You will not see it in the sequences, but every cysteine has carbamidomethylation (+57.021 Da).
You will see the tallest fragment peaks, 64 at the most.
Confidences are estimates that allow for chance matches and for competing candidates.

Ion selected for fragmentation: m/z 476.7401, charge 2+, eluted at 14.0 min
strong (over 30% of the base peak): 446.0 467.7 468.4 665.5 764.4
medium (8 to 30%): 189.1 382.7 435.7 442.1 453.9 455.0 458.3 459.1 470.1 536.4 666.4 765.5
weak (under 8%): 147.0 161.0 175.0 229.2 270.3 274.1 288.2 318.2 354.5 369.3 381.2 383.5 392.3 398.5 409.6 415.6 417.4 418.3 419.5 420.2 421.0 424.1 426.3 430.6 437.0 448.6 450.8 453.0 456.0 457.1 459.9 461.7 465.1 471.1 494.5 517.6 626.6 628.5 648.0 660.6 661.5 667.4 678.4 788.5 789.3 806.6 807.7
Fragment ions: y4 = 536.4, y5 +E = 665.5, y6 +V = 764.4, y6 2+ = 382.7, b2 +TS = 189.1, b3 +V = 288.2, b4 +E = 417.4, b6 +NF = 678.4, b7 +Q = 806.6, b3-H2O = 270.3, precursor-H2O 2+ = 467.7, y5 13C = 666.4, y6 13C = 765.5, b7 13C = 807.7
Suggested sequence: TSVENFQK, probability 0.99
PTMs: none; Molecular formula: C41H65N11O15; Precursor error: -0.5 ppm; Intensity explained: 50%; Backbone bonds with an ion: 5 of 7; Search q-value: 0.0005; Observed mass: 951.466 Da; Residues the ladder does not order: T1-S2, N5-F6

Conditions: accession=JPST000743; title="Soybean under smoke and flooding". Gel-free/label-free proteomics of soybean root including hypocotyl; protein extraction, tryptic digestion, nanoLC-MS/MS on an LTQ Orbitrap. Experimental condition: organism: Glycine max. The digesting enzyme was trypsin. MS/MS acquired on LTQ Orbitrap. Low-resolution MS/MS; allow 0.5 m/z on fragment masses.